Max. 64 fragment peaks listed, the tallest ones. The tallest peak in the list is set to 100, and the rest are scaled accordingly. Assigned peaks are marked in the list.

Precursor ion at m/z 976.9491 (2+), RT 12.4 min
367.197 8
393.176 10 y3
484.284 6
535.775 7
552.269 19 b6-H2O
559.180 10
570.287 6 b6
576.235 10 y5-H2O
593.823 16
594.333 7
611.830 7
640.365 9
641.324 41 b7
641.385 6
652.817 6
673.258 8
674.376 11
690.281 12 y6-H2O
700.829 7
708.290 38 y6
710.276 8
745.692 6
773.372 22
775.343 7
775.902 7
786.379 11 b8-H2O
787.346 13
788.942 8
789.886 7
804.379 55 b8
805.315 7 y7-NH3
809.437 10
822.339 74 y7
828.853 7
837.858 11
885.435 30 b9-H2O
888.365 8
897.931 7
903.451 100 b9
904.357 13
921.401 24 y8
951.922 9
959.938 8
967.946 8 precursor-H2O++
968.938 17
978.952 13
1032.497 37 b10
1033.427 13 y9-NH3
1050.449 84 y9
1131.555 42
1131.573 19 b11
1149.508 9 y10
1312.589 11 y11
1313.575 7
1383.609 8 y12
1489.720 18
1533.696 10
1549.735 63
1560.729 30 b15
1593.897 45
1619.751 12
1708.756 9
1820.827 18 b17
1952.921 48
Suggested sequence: QGPTSVAYVEVNNNSM(ox)LN
Assignment confidence: confident
Lower-ranked matches: nothing close
Chemical formula: C81H129N23O31S | Theoretical neutral mass: 1951.8946 Da | Error: -5.6 ppm | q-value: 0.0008 | Measured neutral mass: 1951.884 Da | Termini: one end was not made by the enzyme

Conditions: Digestion of the proteins employed trypsin. Mass spectrometer timsTOF Pro, fragmentation CID.